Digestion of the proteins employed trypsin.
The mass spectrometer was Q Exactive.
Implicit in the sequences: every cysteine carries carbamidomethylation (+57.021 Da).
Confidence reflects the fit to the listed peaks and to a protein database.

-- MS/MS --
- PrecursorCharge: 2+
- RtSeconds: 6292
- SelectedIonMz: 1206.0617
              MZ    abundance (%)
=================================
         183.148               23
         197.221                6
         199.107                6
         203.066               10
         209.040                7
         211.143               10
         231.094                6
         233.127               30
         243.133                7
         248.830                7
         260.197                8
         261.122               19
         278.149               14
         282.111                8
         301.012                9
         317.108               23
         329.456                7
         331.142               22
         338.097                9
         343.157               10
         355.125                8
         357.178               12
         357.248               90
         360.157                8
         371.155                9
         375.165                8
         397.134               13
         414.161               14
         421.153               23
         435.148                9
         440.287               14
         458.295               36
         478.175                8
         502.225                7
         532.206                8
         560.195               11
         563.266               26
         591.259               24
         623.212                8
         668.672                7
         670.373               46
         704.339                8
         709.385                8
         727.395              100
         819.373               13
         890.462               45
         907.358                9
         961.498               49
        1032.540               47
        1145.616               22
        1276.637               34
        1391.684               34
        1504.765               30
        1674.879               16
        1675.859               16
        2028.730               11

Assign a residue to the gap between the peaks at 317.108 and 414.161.
The difference is 97.053, which corresponds to proline (P), residue mass 97.053.

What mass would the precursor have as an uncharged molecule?
Using (m/z − 1.00728) × 2, the mass is 2410.109 Da.

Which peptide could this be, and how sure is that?
SDNPYCGLLDMLAAYGPDTPLK
Match probability: 0.99

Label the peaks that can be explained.
int PL-28 (183.148), int TP (199.107), b2 (203.066), int PL (211.143), int PY-28 (233.127), y2 (260.197), int PY (261.122), b3 (317.108), int CGL (331.142), y3 (357.248), int LDM (360.157), int GPDT (371.155), int NPY (375.165), b4-17 (397.134), b4 (414.161), int PYC (421.153), y4-18 (440.287), y4 (458.295), int PYCG (478.175), b5-17 (560.195), int PYCGL (591.259), y6 (670.373), int PYCGLL (704.339), y7-18 (709.385), y7 (727.395), y8 (890.462), b8 (907.358), y9 (961.498), y10 (1032.540), y11 (1145.616), y13 (1391.684), y14 (1504.765), y16 (1674.879)

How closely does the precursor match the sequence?
A theoretical m/z of 1206.0665 puts the error at -4.0 ppm.